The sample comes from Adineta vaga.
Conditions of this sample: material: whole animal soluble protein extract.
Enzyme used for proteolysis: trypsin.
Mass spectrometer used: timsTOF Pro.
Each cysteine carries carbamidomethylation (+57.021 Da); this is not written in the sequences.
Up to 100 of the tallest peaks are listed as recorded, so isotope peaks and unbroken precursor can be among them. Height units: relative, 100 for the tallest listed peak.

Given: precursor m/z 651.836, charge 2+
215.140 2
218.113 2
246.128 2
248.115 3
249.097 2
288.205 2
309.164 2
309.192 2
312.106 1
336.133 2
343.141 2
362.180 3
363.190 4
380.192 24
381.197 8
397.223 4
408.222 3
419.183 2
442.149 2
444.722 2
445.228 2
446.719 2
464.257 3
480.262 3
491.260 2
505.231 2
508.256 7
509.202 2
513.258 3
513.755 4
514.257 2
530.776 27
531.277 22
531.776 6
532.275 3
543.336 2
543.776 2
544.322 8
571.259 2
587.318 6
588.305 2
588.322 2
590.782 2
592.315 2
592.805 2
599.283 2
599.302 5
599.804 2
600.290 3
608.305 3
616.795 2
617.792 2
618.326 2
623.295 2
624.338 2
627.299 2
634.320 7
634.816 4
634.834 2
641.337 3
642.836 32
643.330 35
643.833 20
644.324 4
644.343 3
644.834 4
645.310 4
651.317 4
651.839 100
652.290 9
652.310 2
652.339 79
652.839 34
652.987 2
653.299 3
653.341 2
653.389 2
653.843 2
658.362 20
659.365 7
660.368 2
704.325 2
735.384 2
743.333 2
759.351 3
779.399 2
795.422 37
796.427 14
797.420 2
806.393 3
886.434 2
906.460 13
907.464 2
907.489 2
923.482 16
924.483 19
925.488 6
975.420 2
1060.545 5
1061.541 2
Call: ELHQHNQQIR, probability 0.99
Formula: C54H87N21O17; Calculated monoisotopic mass: 1301.6589 Da; Order not shown by the fragments: I9-R10
Annotation:
mz,ion
215.140,a2
288.205,y2
362.180,b3-H2O
380.192,b3
381.197,b3 isotope
508.256,b4
530.776,y8(2+)
531.277,y8(2+) isotope
531.776,y8(2+) 2nd isotope
532.275,y8(2+) 3rd isotope
544.322,y4
587.318,y9(2+)
627.299,b5-H2O
641.337,y5-NH3
642.836,prec-H2O(2+)
643.330,prec-NH3(2+)
643.833,prec-NH3(2+) isotope
645.310,b5
651.839,prec(2+)
652.339,prec(2+) isotope
652.839,prec(2+) 2nd isotope
653.341,prec(2+) 3rd isotope
658.362,y5
659.365,y5 isotope
660.368,y5 2nd isotope
759.351,b6
795.422,y6
796.427,y6 isotope
906.460,y7-NH3
907.464,y7-NH3 isotope
923.482,y7
1060.545,y8
1061.541,y8 isotope